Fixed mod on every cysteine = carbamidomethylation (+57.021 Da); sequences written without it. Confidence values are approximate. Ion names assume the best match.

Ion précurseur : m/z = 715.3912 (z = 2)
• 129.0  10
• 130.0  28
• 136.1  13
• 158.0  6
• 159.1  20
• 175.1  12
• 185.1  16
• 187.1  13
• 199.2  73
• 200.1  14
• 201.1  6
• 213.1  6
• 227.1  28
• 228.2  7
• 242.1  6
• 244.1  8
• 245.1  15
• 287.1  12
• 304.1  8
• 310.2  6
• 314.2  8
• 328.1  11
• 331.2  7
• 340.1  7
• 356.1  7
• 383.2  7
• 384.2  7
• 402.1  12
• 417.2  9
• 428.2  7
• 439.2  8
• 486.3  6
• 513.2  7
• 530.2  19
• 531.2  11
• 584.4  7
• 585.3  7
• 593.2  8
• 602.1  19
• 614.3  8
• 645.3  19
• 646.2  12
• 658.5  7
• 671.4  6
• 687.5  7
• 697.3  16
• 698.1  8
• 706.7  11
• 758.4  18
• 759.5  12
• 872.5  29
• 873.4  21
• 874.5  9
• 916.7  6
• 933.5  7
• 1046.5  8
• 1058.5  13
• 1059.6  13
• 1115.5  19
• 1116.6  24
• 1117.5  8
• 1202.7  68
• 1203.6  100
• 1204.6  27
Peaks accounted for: y1 (175.1), y2 (304.1), y3 (417.2), y4 (530.2), y5 (645.3), y6 (758.4), y7 (872.5), y8 (1058.5), y9 (1115.5), y10 (1202.7), y10(2+) (602.1), y11(2+) (658.5), b2 (227.1), b3 (314.2), b6 (671.4), y1-17 (158.0), y2-17 (287.1), y4-17 (513.2), a2 (199.2), immonium W (159.1), y7 13C (873.4)
Ranking:
1. LISGWNIDILER with an M+1 precursor [50%]
2. LISGWN(deam)IDILER [35%]
Either deamidation, or the instrument picked a heavier isotope.

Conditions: Taxonomy: Homo sapiens. Experimental condition: material: skeletal muscle biopsy; clinical group: healthy (no neuromuscular disorder); extract: whole tissue protein lysate, tryptic digest. For digestion, trypsin was used. How were the spectra acquired? On Orbitrap Fusion Lumos, using HCD. The fragment scans are low resolution (about ±0.5 m/z).